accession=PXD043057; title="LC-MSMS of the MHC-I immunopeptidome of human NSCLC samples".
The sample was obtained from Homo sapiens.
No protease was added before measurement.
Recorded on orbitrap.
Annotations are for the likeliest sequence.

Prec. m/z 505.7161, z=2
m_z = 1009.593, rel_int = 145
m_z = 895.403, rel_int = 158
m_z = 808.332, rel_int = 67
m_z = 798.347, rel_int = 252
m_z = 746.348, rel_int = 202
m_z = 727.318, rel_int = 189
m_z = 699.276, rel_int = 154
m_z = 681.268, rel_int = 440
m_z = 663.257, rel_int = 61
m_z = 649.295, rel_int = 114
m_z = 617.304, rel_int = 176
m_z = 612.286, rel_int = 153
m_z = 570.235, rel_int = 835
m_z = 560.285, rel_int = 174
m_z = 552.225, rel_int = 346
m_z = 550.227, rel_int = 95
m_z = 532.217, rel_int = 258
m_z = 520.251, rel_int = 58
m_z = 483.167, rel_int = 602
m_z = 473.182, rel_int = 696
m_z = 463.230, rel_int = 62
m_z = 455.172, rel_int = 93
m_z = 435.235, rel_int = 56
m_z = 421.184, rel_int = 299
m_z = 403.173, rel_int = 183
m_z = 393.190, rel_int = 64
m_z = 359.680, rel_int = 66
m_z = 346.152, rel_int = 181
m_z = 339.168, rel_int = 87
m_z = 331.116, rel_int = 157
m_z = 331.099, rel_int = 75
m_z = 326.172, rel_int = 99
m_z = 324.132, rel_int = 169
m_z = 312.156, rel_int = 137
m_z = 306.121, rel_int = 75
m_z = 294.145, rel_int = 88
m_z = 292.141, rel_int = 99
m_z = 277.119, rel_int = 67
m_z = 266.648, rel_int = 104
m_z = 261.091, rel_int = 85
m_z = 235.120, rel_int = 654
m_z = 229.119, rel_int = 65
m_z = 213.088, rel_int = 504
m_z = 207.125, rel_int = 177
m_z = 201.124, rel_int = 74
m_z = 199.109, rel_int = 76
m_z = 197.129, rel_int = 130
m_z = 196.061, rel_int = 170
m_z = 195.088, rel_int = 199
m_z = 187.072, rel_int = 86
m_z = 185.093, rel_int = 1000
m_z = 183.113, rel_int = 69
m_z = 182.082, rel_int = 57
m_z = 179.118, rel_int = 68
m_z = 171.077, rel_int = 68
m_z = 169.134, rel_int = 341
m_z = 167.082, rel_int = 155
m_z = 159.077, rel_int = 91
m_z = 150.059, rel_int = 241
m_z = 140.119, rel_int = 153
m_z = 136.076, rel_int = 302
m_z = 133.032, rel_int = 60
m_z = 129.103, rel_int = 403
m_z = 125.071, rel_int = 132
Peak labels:
150.059 y(1)
473.182 y(4)
570.235 y(5)
699.276 y(6)
798.347 y(7)
895.403 y(8)
213.088 b(2)
312.156 b(3)
261.091 y(2)-H2O
455.172 y(4)-H2O
552.225 y(5)-H2O
681.268 y(6)-H2O
294.145 b(3)-H2O
185.093 a(2)
292.141 int. PHG
306.121 int. HGE-H2O
324.132 int. HGE
326.172 int. PVE
421.184 int. EPHG
463.230 int. VEPH
560.285 int. PVEPH
617.304 int. PVEPHG
Assignment: DPVEPHGEM (confidence 0.99)
Modified residues: none
Elemental formula: C42H63N11O16S
Mass error: +0.1 ppm
Explained intensity: 49%
Bonds covered: 6 of 8
Protein match: Transcription intermediary factor 1-beta (TRIM28, Q13263)
Residues the ladder does not order: H6-E8